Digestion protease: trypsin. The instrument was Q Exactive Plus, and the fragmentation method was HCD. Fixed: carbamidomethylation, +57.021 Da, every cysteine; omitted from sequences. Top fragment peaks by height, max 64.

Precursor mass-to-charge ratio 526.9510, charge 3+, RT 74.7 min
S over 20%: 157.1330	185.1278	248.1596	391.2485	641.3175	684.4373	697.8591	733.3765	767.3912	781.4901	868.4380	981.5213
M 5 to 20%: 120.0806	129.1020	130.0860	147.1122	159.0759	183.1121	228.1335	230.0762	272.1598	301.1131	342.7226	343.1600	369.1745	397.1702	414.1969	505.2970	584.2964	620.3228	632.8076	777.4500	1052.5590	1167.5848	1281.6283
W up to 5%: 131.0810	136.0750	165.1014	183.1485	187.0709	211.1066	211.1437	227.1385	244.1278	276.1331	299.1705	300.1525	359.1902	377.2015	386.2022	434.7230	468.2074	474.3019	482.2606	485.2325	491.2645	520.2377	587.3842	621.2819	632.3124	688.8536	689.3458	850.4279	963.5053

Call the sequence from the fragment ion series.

Charge 3+ and m/z 526.9510 put the neutral mass of the precursor at 1577.831 Da.

y ions in order from the C-terminus, measured from water plus a proton (19.018):
y1 147.1122: +128.0944 = K
y2 248.1596: +101.0474 = T
y3 377.2015: +129.0419 = E
y4 505.2970: +128.0955 = K
y5 620.3228: +115.0258 = D
y6 767.3912: +147.0684 = F
y7 868.4380: +101.0468 = T
y8 981.5213: +113.0833 = L/I
y9 1052.5590: +71.0377 = A
y10 1167.5848: +115.0258 = D
y11 1281.6283: +114.0435 = N
From the last y ion up to MH+: 297.21 = unidentified residues

Partial sequence: <gap 297.21>NDALTFDKETK. Each L may be isoleucine.

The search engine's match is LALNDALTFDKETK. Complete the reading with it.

297.21: LAL, 297.205 by calculation
The whole peptide comes to 1577.830 Da, against 1577.831 measured.

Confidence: 99%
Peaks accounted for:
imm F 120.0806
y1-H2O 129.1020
y1-NH3 130.0860
y1 147.1122
a2 157.1330
b2 185.1278
int(DA) 187.0709
int(LN) 228.1335
int(ND) 230.0762
int(DK) 244.1278
y2 248.1596
int(ALN) 299.1705
int(DAL) 300.1525
int(NDA) 301.1131
int(LND) 343.1600
y3-H2O 359.1902
y3 377.2015
int(ALND) 414.1969
y7²⁺ 434.7230
y8-H2O²⁺ 482.2606
y8²⁺ 491.2645
y4 505.2970
int(FDKE) 520.2377
y10²⁺ 584.2964
y5 620.3228
y11-H2O²⁺ 632.3124
y11-NH3²⁺ 632.8076
y11²⁺ 641.3175
y12-H2O²⁺ 688.8536
y12-NH3²⁺ 689.3458
y12²⁺ 697.8591
y13²⁺ 733.3765
y6 767.3912
y7-H2O 850.4279
y7 868.4380
y8-H2O 963.5053
y8 981.5213
y9 1052.5590
y10 1167.5848
y11 1281.6283
Probable co-eluting peptide: SALPPLIVSR, 2+, precursor 526.83. Ions: b2 159.0759, b3 272.1598, y4 474.3019, y5 587.3842, y6 684.4373, y7 781.4901